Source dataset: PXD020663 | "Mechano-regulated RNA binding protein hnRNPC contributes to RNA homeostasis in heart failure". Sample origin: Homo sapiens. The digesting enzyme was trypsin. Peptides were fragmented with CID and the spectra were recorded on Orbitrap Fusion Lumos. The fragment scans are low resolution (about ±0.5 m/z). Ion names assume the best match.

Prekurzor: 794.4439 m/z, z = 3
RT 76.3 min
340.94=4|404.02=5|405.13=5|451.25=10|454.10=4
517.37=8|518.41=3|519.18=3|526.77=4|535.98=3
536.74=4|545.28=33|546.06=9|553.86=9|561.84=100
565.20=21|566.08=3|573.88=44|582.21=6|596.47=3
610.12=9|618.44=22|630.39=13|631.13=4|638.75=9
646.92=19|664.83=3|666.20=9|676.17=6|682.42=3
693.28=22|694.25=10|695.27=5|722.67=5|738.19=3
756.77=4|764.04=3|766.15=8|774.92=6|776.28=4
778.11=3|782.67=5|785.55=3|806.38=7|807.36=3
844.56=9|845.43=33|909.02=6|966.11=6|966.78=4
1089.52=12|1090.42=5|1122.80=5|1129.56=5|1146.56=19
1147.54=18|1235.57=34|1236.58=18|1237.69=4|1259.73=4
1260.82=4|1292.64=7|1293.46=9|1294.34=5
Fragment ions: no assignments
Assignment: no peptide assigned
Precursor neutral mass: 2380.310 Da